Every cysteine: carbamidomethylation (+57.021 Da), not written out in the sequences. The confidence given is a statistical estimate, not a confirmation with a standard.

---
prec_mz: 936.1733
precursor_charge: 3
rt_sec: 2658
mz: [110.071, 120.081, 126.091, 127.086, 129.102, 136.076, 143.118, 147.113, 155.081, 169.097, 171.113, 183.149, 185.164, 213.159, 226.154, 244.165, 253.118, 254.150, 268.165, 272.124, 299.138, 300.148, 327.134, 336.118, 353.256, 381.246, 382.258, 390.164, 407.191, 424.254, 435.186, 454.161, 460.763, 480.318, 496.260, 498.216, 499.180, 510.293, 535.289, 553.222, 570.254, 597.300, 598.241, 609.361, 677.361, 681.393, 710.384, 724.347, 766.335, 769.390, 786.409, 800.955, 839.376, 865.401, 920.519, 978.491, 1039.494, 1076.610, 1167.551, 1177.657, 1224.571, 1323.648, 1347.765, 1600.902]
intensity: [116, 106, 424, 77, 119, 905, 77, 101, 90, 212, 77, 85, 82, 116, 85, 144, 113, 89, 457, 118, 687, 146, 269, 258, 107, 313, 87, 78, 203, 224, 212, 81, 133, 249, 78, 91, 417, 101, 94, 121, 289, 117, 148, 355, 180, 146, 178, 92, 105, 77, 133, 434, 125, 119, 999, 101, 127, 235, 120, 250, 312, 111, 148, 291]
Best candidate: YYGDVPAVLVEPGVK(ac)TGVPILTDHPK
Est. probability: 0.99
Also possible: -
Modified residues: acetylation on K15
Elemental formula: C131H204N30O38
Error: +1.0 ppm
Share of listed intensity explained: 73%
From protein: Type III pantothenate kinase (coaX, Q9X8N6)
Order taken from the database: G3-D4, V5-A7, V10-E11, P12-V14, P19-I20, T22-H24
Peak identities:
110.071	immonium H
126.091	immonium K(ac)-NH3
127.086	int(PG-CO)
129.102	y1-H2O
136.076	immonium Y
143.118	immonium K(ac)
147.113	y1
155.081	int(PG)
169.097	int(PA)
171.113	int(AV)
185.164	int(VL-CO)
213.159	int(VL)
226.154	y2-H2O
244.165	y2
254.150	int(PGV)
268.165	int(VPA)
272.124	int(GDV)
299.138	a2
327.134	b2
336.118	int(YGD)
424.254	int(PGVK(ac))
435.186	int(YGDV)
460.763	y8 2+
480.318	int(PAVLV)
499.180	b4
510.293	y9 2+
597.300	y5
609.361	int(PAVLVE)
677.361	int(PILTDH)
710.384	y6
766.335	b7
800.955	y15 2+
865.401	b8
920.519	y8
978.491	b9
1076.610	y10
1177.657	y11
1347.765	y12
1600.902	y15

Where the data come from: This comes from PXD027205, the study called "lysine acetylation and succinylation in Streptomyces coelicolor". Species sampled: Streptomyces coelicolor. The study maps lysine acetylation and succinylation in Streptomyces coelicolor and tests how deleting the sirtuin-type deacylases CobB1 and CobB2 changes them. Wild type was profiled for the acetylome, and wild type, ∆SccobB1 and ∆SccobB2 were quantified in three biological replicates after antibody enrichment of acetylated or succinylated peptides. Protease used: trypsin. Spectra were recorded on Q Exactive HF-X using HCD fragmentation.